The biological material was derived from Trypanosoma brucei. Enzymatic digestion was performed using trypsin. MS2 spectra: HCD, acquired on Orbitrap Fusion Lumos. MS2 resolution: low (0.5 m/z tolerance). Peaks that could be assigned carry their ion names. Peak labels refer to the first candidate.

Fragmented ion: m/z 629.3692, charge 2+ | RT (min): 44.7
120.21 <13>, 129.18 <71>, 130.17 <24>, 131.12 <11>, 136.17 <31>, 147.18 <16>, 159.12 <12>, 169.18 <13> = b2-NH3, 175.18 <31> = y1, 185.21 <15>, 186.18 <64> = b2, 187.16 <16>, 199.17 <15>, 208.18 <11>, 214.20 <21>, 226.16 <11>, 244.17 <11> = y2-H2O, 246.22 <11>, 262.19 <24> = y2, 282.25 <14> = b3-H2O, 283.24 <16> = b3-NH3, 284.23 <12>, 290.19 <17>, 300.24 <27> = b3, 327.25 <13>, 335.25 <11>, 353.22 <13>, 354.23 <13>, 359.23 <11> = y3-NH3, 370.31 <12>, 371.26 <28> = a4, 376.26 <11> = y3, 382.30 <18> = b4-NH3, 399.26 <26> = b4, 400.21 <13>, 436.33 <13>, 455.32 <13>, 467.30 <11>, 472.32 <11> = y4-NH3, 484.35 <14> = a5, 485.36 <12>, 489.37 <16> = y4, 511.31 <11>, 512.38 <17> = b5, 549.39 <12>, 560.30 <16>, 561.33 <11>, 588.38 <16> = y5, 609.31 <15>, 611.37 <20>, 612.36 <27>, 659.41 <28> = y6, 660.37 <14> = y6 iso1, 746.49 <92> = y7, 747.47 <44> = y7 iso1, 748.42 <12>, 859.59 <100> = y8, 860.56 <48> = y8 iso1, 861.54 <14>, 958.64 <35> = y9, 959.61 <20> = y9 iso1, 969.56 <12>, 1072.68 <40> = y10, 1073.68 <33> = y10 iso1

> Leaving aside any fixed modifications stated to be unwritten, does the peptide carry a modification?
No, none to report.

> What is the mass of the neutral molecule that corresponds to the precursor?
Taking the proton mass 1.00728 off the m/z and then multiplying by 2 gives 1256.724 Da.

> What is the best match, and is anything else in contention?
GKNVISAVLNSR (99%)

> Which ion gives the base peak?
Assignment for m/z 859.59: y8, i.e. the last 8 residues (ISAVLNSR), charge 1+.

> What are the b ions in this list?
b2, b3, b4 and b5.

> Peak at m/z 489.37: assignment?
At m/z 489.37: y4, corresponding to the last 4 residues (LNSR), charge 1+.